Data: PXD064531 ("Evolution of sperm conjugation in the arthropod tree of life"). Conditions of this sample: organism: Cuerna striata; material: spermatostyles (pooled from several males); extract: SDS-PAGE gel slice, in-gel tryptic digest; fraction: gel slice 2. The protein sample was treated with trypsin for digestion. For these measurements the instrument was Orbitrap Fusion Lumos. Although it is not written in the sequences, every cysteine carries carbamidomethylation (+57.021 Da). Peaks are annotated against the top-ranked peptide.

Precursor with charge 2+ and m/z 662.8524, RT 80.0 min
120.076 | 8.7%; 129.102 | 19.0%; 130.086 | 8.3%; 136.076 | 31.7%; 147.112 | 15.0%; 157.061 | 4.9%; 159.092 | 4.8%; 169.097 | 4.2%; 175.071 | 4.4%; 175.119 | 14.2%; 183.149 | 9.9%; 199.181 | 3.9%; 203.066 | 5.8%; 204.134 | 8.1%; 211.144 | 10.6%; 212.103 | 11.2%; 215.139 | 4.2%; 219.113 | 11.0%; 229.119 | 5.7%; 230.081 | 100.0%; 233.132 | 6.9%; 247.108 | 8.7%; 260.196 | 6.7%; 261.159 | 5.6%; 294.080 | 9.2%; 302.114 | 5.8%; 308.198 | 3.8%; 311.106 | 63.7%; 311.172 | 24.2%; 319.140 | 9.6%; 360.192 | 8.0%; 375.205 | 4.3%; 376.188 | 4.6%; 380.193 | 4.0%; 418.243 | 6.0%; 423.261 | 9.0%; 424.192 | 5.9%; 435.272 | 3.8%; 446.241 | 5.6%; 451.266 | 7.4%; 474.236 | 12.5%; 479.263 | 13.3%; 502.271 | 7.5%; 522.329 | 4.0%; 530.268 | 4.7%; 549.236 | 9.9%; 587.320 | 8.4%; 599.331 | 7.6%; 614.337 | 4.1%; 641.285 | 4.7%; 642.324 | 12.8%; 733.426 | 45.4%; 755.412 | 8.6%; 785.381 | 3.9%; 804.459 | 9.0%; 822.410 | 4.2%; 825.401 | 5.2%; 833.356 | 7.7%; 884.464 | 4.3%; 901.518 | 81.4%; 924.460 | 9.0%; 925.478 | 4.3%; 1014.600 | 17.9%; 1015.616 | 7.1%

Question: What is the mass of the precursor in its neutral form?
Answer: It comes to 1323.690 Da, via (m/z − 1.00728) × 2.

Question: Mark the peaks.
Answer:
y1 +K 147.112
y2 +L 260.196
y3 +Y 423.261
y4 +V 522.329
y6 +PN 733.426
y7 +A 804.459
y8 +P 901.518
y8++ 451.266
y9 +L 1014.600
b2 +YM[+15.9949] 311.106
b3 +L 424.192
y1-H2O 129.102
y1-NH3 130.086
b2-CH4SO 247.108
b3-CH4SO 360.192
int PNV 311.172
int PAPN 380.193
int PNVY 474.236
int PAPNV 479.263
int PNVYL 587.320
int PAPNVY 642.324
imm(Y) 136.076

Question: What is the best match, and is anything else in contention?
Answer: YM[+15.9949]LPAPNVYLK
Probability correct: 99%

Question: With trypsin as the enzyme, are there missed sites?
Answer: Zero missed sites.

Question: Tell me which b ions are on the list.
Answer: b2 and b3.

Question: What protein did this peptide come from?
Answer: Uncharacterized protein (g.16211, A0A1B6GUT6, Cuerna arida), residues 93 to 103.

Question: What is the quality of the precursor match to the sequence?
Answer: Taking 662.8521 as the calculated m/z, the error equals +0.4 ppm.